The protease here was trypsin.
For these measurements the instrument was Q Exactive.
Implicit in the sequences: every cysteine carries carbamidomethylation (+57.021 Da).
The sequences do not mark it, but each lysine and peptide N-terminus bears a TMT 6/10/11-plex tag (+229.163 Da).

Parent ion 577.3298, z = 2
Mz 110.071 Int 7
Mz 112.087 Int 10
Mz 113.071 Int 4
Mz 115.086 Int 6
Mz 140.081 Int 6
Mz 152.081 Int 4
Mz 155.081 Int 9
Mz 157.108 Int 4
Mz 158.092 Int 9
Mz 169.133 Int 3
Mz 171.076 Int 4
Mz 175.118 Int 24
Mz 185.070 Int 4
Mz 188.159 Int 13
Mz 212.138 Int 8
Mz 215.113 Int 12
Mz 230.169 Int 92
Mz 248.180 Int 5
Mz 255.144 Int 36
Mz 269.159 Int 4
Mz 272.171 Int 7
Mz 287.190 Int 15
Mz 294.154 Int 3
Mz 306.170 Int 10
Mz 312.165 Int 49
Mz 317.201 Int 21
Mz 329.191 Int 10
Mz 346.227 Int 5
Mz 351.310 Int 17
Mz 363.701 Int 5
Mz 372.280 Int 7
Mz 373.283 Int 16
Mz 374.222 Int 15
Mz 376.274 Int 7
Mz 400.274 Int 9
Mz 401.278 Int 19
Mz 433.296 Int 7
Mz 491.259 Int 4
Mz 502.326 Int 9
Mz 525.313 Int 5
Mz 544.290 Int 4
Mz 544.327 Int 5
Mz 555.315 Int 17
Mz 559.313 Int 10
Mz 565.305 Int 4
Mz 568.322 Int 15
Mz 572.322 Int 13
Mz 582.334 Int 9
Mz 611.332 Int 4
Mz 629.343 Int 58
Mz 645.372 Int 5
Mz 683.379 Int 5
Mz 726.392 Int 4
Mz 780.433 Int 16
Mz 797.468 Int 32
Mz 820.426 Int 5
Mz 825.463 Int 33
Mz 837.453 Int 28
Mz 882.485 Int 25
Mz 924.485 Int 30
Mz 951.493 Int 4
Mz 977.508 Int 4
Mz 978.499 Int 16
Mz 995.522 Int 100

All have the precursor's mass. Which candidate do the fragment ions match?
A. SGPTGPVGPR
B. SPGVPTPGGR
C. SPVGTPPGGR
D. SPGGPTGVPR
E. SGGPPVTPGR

A, which is SGPTGPVGPR.

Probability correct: 0.99
Fragment matches:
112.087  imm R-NH3
155.081  internal GP
157.108  y(1)-H2O
158.092  y(1)-NH3
175.118  y(1)
230.169  intact tag
255.144  y(2)-NH3
272.171  y(2)
312.165  y(3)-NH3
317.201  b(1)
329.191  y(3)
346.227  a(2)
374.222  b(2)
525.313  y(5)
544.327  a(4)
565.305  y(6)-NH3
568.322  precursor-H2O++
572.322  b(4)
582.334  y(6)
611.332  b(5)-H2O
629.343  b(5)
683.379  y(7)
726.392  b(6)
780.433  y(8)
797.468  a(7)
820.426  y(9)-NH3
825.463  b(7)
837.453  y(9)
882.485  b(8)